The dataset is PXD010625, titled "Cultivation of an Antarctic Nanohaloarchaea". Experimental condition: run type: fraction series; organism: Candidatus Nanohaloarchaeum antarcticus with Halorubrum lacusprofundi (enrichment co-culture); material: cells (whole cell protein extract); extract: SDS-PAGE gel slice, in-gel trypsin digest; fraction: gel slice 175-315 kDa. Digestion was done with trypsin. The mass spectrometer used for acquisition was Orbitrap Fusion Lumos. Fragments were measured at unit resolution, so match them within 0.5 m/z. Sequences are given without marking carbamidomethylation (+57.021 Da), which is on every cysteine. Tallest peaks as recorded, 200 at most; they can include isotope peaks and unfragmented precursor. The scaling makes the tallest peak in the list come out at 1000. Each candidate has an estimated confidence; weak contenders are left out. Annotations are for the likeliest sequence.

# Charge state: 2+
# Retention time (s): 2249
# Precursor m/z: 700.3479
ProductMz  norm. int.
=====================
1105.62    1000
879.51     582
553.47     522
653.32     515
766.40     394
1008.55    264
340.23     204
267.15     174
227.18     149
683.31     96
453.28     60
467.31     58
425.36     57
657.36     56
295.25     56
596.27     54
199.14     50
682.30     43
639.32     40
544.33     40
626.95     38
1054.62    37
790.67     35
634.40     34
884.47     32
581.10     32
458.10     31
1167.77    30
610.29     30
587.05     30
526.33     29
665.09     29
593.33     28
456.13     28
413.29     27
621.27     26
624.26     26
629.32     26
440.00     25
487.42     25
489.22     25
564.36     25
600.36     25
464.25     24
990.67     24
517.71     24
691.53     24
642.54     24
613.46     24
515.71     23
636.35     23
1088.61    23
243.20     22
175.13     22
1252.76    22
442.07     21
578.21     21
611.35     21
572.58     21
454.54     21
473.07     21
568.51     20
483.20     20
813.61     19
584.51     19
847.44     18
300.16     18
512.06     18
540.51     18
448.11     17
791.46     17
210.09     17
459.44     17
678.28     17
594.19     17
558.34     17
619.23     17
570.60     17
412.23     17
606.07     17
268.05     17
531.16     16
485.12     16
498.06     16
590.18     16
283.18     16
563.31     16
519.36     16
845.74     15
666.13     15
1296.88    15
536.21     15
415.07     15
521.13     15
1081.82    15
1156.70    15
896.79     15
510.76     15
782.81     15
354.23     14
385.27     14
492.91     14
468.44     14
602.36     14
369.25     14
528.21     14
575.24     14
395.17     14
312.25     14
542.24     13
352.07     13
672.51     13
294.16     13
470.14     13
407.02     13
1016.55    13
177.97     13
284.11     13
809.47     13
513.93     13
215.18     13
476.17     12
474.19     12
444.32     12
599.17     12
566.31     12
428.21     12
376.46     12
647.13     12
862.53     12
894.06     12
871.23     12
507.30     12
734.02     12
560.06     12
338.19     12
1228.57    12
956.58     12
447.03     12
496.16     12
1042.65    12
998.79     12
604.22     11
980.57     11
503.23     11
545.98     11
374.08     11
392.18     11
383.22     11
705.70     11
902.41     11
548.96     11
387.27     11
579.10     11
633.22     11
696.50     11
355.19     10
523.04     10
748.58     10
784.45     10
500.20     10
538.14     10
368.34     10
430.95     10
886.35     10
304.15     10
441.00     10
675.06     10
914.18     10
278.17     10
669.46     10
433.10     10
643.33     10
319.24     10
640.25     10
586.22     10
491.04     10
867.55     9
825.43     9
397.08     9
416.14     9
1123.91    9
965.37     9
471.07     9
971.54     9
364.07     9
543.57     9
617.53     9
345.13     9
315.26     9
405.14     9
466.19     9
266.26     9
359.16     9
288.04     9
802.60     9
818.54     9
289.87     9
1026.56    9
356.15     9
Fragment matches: 175.13 [y1]; 267.15 [a2]; 295.25 [b2]; 467.31 [y3]; 468.44 [y3 isotope]; 553.47 [y9²⁺]; 578.21 [y4-H2O]; 579.10 [y4-H2O isotope]; 596.27 [y4]; 626.95 [y10²⁺]; 634.40 [b5]; 636.35 [y5-NH3]; 653.32 [y5]; 691.53 [precursor-H2O²⁺]; 766.40 [y6]; 879.51 [y7]; 1008.55 [y8]; 1088.61 [y9-NH3]; 1105.62 [y9]; 1252.76 [y10]
Peptide call: FFPELIGEYER
Probability correct: 0.99
Mods: none | Formula: C67H94N14O19 | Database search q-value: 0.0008